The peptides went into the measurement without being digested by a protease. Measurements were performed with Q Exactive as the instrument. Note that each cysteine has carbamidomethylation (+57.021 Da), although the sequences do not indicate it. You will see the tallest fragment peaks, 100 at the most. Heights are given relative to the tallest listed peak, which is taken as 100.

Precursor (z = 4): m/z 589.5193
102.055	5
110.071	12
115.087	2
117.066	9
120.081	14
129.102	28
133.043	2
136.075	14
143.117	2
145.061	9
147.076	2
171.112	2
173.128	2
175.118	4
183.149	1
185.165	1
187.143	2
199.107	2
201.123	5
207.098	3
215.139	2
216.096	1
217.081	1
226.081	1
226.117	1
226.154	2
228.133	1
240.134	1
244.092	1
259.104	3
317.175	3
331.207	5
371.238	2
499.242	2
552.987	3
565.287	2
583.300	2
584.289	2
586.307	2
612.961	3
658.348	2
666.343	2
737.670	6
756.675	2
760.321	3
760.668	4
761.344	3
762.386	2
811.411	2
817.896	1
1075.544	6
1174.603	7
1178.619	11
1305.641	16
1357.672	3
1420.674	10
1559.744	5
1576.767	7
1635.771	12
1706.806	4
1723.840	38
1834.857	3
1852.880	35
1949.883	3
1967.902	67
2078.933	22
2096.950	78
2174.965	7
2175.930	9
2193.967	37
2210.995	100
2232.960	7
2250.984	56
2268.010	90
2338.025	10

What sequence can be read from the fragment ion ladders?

A precursor at m/z 589.5193 with charge 4+ means a neutral mass of 2354.048 Da.

y ladder as read from the C-terminus, with water plus a proton (19.018) as the base:
y1 175.118: +156.100 = R
y? 331.207: +156.089 = a gap (could be R, or G + V, in either order)
y? 1075.544: +744.337 = a stretch that the mass alone does not identify
y? 1174.603: +99.059 = V
y? 1305.641: +131.038 = M
y? 1420.674: +115.033 = D
y? 1576.767: +156.093 = R
y? 1723.840: +147.073 = F
y? 1852.880: +129.040 = E
y? 1967.902: +115.022 = D
y? 2096.950: +129.048 = E
y? 2210.995: +114.045 = N
y? 2268.010: +57.015 = G
Delta mass, final y ion to intact peptide (MH+): 87.05 = S

b series from the N-terminal end, starting value H+ (1.007):
b2 145.061: +144.054 = a gap (could be G + S, in either order)
b3 259.104: +114.043 = N

What the steps support is SGNEDEFRDMV<gap 744.337><gap 156.089>R; they leave the rest open.

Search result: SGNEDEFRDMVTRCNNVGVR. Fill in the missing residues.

744.337: TRC(cam)NNV, 744.334 by calculation
156.089: GV, 156.090 by calculation
Calculated mass 2354.049 Da; observed 2354.048 Da.

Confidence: 99%
Peak annotations:
2211.00: y18
2268.01: y19
2096.95: y17
1967.90: y16
2250.98: y19-NH3
1723.84: y14
2193.97: y18-NH3
1852.88: y15
2078.93: y17-H2O
1305.64: y11
120.08: F immonium
1420.67: y12
145.06: b2
117.07: a2
1576.77: y13
1174.60: y10
737.67: y18^3
1075.54: y9
201.12: int(VT)
331.21: y3
102.06: E immonium
1559.74: y13-NH3
175.12: y1
1706.81: y14-NH3
1834.86: y15-H2O
1949.88: y16-H2O
259.10: b3
756.68: y19^3
173.13: int(VT-CO)
133.04: C(cam) immonium
216.10: int(NE-CO)
244.09: int(NE)
226.08: int(NE-H2O)